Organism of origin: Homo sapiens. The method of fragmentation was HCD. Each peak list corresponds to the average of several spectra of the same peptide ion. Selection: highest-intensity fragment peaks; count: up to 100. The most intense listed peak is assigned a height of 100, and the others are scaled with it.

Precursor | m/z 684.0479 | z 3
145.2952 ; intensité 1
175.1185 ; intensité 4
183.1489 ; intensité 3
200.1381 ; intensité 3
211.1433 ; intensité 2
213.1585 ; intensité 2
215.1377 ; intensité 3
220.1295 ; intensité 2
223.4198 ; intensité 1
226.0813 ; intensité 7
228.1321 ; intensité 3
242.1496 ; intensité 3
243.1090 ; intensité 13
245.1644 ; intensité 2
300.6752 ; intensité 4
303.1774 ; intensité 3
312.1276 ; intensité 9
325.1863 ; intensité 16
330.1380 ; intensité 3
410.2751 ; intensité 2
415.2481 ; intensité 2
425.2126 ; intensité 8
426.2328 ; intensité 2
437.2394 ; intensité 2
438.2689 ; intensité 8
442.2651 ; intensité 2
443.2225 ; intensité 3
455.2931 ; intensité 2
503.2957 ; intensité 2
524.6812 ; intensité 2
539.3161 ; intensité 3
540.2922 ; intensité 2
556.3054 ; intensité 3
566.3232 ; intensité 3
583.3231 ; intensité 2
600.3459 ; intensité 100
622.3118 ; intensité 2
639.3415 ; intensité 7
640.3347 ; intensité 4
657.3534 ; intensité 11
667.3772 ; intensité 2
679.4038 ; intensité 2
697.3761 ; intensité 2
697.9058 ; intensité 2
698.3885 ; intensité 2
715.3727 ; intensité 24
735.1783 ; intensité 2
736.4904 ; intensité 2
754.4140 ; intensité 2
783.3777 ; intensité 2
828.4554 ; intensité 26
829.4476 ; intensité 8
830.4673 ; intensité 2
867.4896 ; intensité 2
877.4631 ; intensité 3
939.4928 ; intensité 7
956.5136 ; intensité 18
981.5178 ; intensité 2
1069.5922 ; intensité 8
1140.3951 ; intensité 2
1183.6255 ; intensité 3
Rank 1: NQSLLTPLNLQIDPSIQR 99%
Molecular formula: C89H152N26O29 | Share of listed intensity explained: 89% | Backbone bonds with an ion: 15 of 17 | Protein: Keratin, type II cytoskeletal 5 (KRT5, P13647) | Protein's organism: Homo sapiens | Stretches of unproven order: N1-Q2, S15-I16
Assignments:
| m/z | ion |
|---|---|
| 175.12 | y1 |
| 303.18 | y2 |
| 503.30 | y4 |
| 600.35 | y5 |
| 300.68 | y5++ |
| 715.37 | y6 |
| 828.46 | y7 |
| 956.51 | y8 |
| 1069.59 | y9 |
| 1183.63 | y10 |
| 697.38 | y12++ |
| 243.11 | b2 |
| 330.14 | b3 |
| 443.22 | b4 |
| 556.31 | b5 |
| 657.35 | b6 |
| 754.41 | b7 |
| 867.49 | b8 |
| 981.52 | b9 |
| 583.32 | y5-NH3 |
| 939.49 | y8-NH3 |
| 226.08 | b2-NH3 |
| 312.13 | b3-H2O |
| 425.21 | b4-H2O |
| 639.34 | b6-H2O |
| 640.33 | b6-NH3 |
| 183.15 | PL-CO internal |
| 200.14 | LN-CO internal |
| 211.14 | PL internal |
| 215.14 | LT internal |
| 228.13 | LN internal |
| 242.15 | LQ internal |
| 325.19 | PLN internal |
| 415.25 | SLLT internal |
| 426.23 | TPLN internal |
| 438.27 | PLNL internal |
| 442.27 | QSLL internal |
| 566.32 | PLNLQ internal |
| 679.40 | PLNLQI internal |
| 829.45 | y7 isotope |